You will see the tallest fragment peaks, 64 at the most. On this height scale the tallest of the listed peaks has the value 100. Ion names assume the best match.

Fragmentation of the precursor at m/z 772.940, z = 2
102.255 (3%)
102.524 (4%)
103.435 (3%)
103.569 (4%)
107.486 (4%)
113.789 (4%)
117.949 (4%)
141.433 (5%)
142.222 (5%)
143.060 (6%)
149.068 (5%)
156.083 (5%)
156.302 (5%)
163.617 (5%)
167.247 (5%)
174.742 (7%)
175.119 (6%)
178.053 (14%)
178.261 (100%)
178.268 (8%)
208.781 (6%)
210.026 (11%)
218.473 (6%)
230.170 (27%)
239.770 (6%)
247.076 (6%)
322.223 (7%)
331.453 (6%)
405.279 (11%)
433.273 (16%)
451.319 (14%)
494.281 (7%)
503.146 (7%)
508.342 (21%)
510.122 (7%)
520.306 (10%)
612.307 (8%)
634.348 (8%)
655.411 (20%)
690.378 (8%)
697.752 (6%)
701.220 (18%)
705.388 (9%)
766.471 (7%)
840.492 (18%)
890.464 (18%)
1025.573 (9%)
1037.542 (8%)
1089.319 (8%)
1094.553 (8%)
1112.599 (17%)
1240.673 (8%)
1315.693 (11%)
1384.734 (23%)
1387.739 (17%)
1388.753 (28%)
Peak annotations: 451.32: y1+ +K[TMTpro], 508.34: y2+ +G, 655.41: y3+ +F, 840.49: y5+ +GQ, 1025.57: y8+ +GGA, 1112.60: y9+ +S, 433.27: b1+ +[TMTpro]-Q, 520.31: b2+ +S, 634.35: b4+ +GG, 705.39: b5+ +A, 890.46: b7+ +GQ, 1037.54: b8+ +F, 1094.55: b9+ +G, 405.28: a1+
Match: [TMTpro]-QSGGAGQFGK[TMTpro]
Probability correct: 0.99
Close rivals: none
PTMs: a TMTpro tag on the N-terminus and a TMTpro tag on K10
Backbone bonds with an ion: 7 of 9
From protein: Elongation factor G, mitochondrial (Gfm1, Q8K0D5)
Neutral mass: 1543.865 Da
Stretches of unproven order: G6-Q7

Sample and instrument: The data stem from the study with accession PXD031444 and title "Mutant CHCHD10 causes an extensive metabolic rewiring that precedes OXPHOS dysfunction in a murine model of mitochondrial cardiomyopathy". Species: Mus musculus. Conditions of this sample: material: heart. Proteins were digested with trypsin. MS instrument: Orbitrap Fusion Lumos | fragmentation: HCD.